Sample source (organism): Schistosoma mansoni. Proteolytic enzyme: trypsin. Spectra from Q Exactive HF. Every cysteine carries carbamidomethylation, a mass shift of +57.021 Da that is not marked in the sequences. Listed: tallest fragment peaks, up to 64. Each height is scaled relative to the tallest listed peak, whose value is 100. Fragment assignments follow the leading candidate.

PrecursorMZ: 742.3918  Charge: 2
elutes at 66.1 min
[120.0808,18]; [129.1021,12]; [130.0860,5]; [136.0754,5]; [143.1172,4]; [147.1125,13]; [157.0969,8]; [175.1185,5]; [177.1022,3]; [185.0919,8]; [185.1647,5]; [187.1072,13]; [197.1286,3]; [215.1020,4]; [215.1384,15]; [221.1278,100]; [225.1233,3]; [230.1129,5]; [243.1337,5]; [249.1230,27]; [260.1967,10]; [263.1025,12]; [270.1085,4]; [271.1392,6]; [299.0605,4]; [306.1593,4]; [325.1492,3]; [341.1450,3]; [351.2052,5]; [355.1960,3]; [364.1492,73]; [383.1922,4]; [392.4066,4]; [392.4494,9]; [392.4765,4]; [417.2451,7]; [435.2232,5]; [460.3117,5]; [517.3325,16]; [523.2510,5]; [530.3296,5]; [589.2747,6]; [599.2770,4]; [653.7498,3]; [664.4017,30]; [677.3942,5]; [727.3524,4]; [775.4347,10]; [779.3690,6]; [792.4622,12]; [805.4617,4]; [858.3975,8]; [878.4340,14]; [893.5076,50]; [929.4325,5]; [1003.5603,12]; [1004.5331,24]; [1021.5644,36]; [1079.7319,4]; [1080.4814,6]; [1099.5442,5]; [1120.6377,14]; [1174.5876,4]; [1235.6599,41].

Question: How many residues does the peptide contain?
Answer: Number of residues: 13.

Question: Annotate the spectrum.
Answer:
y1	147.11
y2	260.20
y4	460.31
y5	517.33
y6	664.40
y7	792.46
y8	893.51
y9	1021.56
y10	1120.64
y11	1235.66
b2	249.12
b3	364.15
y1-H2O	129.10
y1-NH3	130.09
y7-NH3	775.43
y9-H2O	1003.56
y9-NH3	1004.53
a2	221.13
internal DV-CO	187.11
internal DV	215.10
internal QT	230.11
internal FD	263.10
Imm-F	120.08

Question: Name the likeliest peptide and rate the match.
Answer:
  TFDVQTQFGSILK (confidence 99%)

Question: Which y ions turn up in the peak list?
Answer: y1, y2, y4, y5, y6, y7, y8, y9, y10 and y11.

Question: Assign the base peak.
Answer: At m/z 221.1278: a2, corresponding to the first 2 residues (TF), charge 1+, minus CO.

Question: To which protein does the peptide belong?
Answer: SH3_10 domain-containing protein (A0A5K4F489), residues 1705 to 1717.